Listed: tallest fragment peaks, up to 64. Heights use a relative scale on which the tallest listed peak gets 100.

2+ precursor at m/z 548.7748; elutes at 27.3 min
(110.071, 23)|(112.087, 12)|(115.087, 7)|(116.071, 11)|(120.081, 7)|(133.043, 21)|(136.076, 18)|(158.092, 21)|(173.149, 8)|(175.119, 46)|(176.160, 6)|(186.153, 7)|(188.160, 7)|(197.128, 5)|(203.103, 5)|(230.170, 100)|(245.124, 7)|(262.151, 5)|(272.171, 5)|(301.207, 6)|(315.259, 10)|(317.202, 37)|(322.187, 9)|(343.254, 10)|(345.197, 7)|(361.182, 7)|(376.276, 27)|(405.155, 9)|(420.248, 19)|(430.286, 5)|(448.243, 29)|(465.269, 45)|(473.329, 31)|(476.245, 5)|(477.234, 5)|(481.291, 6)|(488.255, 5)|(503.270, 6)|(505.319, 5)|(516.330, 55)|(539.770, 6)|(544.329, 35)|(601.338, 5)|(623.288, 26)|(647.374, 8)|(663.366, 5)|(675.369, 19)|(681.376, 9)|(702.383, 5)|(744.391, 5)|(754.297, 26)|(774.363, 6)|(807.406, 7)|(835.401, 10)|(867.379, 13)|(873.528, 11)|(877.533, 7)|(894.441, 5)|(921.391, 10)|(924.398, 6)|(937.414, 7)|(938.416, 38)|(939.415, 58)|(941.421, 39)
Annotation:
- 175.119: y1
- 262.151: y2
- 754.297: y6
- 343.254: b1
- 430.286: b2
- 544.329: b3
- 675.369: b4
- 835.401: b5
- 158.092: y1-NH3
- 245.124: y2-NH3
- 405.155: y3-NH3
- 315.259: a1
- 516.330: a3
- 647.374: a4
- 807.406: a5
- 539.770: p-H2O++
- 112.087: imm. R-NH3
- 133.043: imm. C(cam)
- 230.170: whole tag
Proposed peptides:
* [+229.1629]-LSNMC[+57.0215]SR (99%)
Modifications: a TMT 6/10/11-plex tag on the N-terminus and carbamidomethylation on C5 | Elemental formula: C40[13C]4H78N13[15N]O14S2 | Intensity explained: 40% | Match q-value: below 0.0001 | Protein: Cubilin (Cubn, Q9JLB4) | Residues: 395-401 | Organism: Mus musculus | Measured neutral mass: 1095.535 Da | Order not fixed by the main ion series: none

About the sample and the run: The sample derives from Mus musculus. Recorded for this sample: strain: C57BL/6N; sex: male and female mixed in TMT set. The protease here was trypsin. The peptide ions were fragmented by HCD; the mass spectrometer was Orbitrap Exploris 240.